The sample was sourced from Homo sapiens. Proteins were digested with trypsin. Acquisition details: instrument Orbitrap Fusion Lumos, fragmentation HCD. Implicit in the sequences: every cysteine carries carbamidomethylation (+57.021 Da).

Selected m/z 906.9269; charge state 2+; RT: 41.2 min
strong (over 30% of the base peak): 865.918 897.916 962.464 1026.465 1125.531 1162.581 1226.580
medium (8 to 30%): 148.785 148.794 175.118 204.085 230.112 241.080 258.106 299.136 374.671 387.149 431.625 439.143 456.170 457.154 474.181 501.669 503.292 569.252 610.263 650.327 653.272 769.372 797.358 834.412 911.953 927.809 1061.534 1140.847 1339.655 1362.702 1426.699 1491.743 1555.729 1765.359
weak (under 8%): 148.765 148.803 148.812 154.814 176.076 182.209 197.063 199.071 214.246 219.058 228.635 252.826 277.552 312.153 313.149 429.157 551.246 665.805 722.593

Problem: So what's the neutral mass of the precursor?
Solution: Evaluating 2 × (m/z − 1.00728) gives 1811.839 Da.

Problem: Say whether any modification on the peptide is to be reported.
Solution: Reportable modification: yes; oxidation on M10 and oxidation on M11.

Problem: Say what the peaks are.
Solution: 175.118: y1, 503.292: y4, 650.327: y5, 797.358: y6, 1026.465: y8, 1125.531: y9, 1226.580: y10, 1339.655: y11, 1426.699: y12, 1555.729: y13, 258.106: b2, 387.149: b3, 474.181: b4, 834.412: y7-CH4SO, 962.464: y8-CH4SO, 1061.534: y9-CH4SO, 1162.581: y10-CH4SO, 1362.702: y12-CH4SO, 1491.743: y13-CH4SO, 241.080: b2-NH3, 456.170: b4-H2O, 457.154: b4-NH3, 569.252: b5-H2O, 769.372: b7-H2O, 230.112: a2, 897.916: p-H2O 2+

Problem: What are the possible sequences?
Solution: QEESITVQTM[+15.9949]M[+15.9949]NTLR
Confidence: firm, 99%
Alternatives: nothing close

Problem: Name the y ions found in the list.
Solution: y1, y4, y5, y6, y8, y9, y10, y11, y12 and y13.

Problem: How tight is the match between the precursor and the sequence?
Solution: By calculation the m/z is 906.9270, which means an error of -0.1 ppm.

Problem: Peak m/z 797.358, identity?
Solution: Assignment for m/z 797.358: y6, i.e. the last 6 residues (MMNTLR), charge 1+.